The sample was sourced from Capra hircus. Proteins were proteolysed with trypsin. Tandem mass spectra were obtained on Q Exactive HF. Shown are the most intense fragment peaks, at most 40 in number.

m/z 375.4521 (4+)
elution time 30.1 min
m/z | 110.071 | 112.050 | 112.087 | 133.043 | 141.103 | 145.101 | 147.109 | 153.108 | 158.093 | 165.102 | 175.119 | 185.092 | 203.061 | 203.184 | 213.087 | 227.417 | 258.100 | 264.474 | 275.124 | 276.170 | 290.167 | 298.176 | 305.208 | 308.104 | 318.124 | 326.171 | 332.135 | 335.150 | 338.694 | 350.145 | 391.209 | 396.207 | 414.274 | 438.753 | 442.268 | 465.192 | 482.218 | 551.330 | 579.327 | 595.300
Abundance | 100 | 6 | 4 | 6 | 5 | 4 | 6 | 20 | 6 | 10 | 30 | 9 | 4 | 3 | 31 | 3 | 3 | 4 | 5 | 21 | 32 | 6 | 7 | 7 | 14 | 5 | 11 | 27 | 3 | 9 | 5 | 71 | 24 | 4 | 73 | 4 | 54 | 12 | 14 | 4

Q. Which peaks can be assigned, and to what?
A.
175.119 y_1
335.150 y_2
482.218 y_3
595.300 y_4
442.268 b_1
579.327 b_2
290.167 b_2++
338.694 b_3++
396.207 b_4++
264.474 b_4+++
158.093 y_1-NH3
318.124 y_2-NH3
465.192 y_3-NH3
414.274 a_1
551.330 a_2
185.092 internal-PD-CO
213.087 internal-PD
308.104 internal-FC[Carbamidomethyl]
326.171 internal-PDL
350.145 internal-HPD
110.071 H immonium
112.087 R-NH3 immonium
133.043 C(cam) immonium

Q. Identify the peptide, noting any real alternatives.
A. [iTRAQ8plex]-HHPDLIFC[Carbamidomethyl]R [near certain, 99%]